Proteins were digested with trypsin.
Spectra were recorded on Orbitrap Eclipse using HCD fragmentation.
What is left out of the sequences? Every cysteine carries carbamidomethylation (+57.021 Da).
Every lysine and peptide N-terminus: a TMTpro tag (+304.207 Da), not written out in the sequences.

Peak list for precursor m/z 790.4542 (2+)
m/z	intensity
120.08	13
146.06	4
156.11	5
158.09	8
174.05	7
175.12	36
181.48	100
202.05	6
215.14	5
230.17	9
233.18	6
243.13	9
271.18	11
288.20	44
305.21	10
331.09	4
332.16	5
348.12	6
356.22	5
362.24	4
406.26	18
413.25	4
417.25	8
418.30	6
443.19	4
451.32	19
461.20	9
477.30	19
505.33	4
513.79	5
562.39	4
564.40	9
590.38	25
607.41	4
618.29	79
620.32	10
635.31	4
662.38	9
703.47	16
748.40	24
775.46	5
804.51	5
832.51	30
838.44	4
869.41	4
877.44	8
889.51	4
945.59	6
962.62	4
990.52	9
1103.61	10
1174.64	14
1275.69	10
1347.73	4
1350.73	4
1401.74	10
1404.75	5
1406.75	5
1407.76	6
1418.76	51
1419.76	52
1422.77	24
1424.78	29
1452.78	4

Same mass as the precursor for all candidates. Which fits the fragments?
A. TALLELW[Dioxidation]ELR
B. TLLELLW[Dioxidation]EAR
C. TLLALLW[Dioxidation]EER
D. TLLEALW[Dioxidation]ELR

Candidate A, TALLELW[Dioxidation]ELR. Series b and y, matched ions: 15 for A, 3 for B, 5 for C and 9 for D.

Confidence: 90%
Peaks accounted for:
* 158.09 = y1-NH3
* 175.12 = y1
* 215.14 = int LE-CO
* 243.13 = int LE
* 271.18 = y2-NH3
* 288.20 = y2
* 305.21 = whole tag
* 332.16 = int LW[Dioxidation]
* 348.12 = int W[Dioxidation]E
* 356.22 = int LLE
* 406.26 = b1
* 417.25 = y3
* 443.19 = int ELW[Dioxidation]-H2O
* 461.20 = int ELW[Dioxidation]
* 477.30 = b2
* 562.39 = a3
* 590.38 = b3
* 618.29 = y4-NH3
* 635.31 = y4
* 703.47 = b4
* 748.40 = y5
* 804.51 = a5
* 832.51 = b5
* 877.44 = y6
* 945.59 = b6
* 990.52 = y7
* 1103.61 = y8
* 1174.64 = y9